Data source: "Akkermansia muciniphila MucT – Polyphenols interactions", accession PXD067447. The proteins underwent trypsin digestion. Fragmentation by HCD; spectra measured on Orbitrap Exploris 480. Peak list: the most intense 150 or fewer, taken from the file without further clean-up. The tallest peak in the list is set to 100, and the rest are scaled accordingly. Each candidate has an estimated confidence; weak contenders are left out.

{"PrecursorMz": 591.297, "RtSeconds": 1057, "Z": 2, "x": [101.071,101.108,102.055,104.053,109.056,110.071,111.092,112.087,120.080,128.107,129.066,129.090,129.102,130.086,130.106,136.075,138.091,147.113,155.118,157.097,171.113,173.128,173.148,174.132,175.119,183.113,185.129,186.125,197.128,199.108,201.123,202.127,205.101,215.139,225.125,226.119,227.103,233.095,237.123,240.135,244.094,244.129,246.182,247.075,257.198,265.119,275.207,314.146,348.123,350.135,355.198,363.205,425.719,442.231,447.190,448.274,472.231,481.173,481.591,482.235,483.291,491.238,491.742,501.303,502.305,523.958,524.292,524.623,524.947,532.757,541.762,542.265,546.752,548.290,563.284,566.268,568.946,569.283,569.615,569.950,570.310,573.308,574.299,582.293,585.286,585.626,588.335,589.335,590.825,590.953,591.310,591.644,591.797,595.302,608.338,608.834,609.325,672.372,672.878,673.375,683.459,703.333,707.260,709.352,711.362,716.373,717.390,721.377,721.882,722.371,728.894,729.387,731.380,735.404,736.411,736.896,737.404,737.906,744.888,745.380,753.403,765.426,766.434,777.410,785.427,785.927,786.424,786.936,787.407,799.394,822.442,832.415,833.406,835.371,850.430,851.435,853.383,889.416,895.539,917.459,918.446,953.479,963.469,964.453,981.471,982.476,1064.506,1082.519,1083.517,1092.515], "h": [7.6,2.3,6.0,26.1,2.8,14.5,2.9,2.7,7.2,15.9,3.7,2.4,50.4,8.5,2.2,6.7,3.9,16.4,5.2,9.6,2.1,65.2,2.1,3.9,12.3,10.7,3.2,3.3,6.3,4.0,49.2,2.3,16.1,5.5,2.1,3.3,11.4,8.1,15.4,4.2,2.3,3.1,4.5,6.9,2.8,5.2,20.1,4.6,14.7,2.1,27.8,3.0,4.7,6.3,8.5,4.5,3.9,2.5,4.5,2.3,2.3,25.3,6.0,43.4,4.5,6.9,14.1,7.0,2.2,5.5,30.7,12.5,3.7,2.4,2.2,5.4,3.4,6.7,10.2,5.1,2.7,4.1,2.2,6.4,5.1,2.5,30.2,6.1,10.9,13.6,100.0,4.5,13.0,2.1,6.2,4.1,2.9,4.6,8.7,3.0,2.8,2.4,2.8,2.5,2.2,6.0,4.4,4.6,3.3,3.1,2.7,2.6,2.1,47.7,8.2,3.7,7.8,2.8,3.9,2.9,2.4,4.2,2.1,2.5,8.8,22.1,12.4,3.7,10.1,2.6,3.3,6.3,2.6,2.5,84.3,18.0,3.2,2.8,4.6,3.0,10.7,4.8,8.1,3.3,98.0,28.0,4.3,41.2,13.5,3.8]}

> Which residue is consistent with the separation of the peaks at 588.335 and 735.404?
For a gap of 147.069, the match is phenylalanine (F), with residue mass 147.068.

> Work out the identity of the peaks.
147.113 y1 | 275.207 y2 | 501.303 y4 | 588.335 y5 | 735.404 y6 | 850.430 y7 | 425.719 y7 2+ | 981.471 y8 | 491.238 y8 2+ | 1082.519 y9 | 541.762 y9 2+ | 201.123 b2 | 447.190 b4 | 129.102 y1-H2O | 130.086 y1-NH3 | 257.198 y2-H2O | 483.291 y4-H2O | 717.390 y6-H2O | 832.415 y7-H2O | 833.406 y7-NH3 | 963.469 y8-H2O | 964.453 y8-NH3 | 482.235 y8-H2O 2+ | 1064.506 y9-H2O | 532.757 y9-H2O 2+ | 183.113 b2-H2O | 173.128 a2 | 582.293 parent-H2O 2+ | 199.108 int. PE-CO | 205.101 int. TM-CO | 227.103 int. PE | 233.095 int. TM | 247.075 int. MD | 348.123 int. TMD | 350.135 int. DFS | 355.198 int. PEK | 442.231 int. SPEK | 481.173 int. MDFS | 101.108 Imm-K | 102.055 Imm-E | 104.053 Imm-M | 120.080 Imm-F | 130.106 y1-H2O isotope | 174.132 a2 isotope | 202.127 b2 isotope | 491.742 y8 2+ isotope | 502.305 y4 isotope | 542.265 y9 2+ isotope | 589.335 y5 isotope | 736.411 y6 isotope | 851.435 y7 isotope | 982.476 y8 isotope | 1083.517 y9 isotope

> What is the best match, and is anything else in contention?
VTMDFSPEKK [99%]

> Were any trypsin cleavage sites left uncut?
Yes; the enzyme missed 1, after K9.

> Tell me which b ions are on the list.
b2 and b4.